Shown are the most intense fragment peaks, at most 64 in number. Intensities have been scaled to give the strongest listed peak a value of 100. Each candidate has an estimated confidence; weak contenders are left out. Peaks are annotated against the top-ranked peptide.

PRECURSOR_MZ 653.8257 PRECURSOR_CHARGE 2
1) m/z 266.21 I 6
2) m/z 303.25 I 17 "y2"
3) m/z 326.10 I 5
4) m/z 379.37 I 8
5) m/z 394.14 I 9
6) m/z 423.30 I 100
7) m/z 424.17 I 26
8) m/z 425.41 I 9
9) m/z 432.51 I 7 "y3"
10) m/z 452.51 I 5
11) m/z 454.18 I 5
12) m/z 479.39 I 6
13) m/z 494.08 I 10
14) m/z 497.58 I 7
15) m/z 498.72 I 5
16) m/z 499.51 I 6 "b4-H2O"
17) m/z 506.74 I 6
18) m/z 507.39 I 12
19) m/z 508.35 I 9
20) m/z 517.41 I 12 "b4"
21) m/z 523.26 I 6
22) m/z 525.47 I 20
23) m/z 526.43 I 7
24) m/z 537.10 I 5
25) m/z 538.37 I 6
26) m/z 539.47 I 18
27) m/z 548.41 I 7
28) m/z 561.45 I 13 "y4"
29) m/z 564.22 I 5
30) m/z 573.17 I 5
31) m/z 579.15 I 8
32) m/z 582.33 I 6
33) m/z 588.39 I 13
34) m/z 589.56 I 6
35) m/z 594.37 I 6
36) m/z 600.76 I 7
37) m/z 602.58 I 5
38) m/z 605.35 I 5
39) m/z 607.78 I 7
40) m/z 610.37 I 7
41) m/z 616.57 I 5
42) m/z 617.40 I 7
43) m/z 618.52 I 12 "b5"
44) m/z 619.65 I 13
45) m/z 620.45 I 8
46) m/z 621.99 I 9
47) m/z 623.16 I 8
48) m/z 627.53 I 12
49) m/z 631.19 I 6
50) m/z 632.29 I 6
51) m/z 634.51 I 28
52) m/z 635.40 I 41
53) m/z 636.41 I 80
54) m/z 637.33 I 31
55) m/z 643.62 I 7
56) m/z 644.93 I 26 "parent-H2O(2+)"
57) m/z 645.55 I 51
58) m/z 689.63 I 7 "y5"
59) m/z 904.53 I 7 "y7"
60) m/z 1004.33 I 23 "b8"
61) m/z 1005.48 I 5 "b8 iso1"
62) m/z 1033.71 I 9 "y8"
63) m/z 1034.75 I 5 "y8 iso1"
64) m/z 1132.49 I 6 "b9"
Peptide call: (cam)-SEENTKEEKR
Certainty: tentative
Alternatives: SE(cam)ENTKEEKR (doubtful)
Measured neutral mass: 1305.637 Da

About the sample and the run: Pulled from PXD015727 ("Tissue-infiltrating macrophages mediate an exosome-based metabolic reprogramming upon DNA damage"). This one is from Mus musculus. The sample: run type: fraction series; material: bone marrow-derived macrophage conditioned medium; medium: serum-free medium; time: 24 hours culture; extract: SDS-PAGE gel slices, in-gel trypsin digest. The digestion used trypsin. These spectra were measured on LTQ Orbitrap. Fragment m/z values are accurate only to about 0.5.